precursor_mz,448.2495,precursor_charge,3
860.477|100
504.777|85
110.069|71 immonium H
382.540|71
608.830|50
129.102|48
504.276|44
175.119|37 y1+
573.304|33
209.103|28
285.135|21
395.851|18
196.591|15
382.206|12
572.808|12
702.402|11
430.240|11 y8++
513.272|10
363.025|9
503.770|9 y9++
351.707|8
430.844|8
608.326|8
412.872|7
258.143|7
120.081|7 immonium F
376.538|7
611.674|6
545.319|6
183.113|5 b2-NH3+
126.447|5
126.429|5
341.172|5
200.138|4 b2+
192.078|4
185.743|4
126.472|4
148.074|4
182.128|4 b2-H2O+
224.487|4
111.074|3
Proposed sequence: KAHFSAPSSVRR
Chance of being right: 0.90
Modified residues: none; Formula: C58H95N21O16; Theoretical neutral mass: 1341.7266 Da; Matched intensity: 18%; Source protein: KOW domain-containing protein (SMACR_07803, A0A8S8ZH19); Location: 113-124; Protein's organism: Sordaria macrospora; Measured neutral mass: 1341.727 Da; Stretches of unproven order: K1-A2, S5-R11

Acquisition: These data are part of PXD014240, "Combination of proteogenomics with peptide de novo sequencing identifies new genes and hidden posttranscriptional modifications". The sample was obtained from Sordaria macrospora. Cleavage enzyme: trypsin.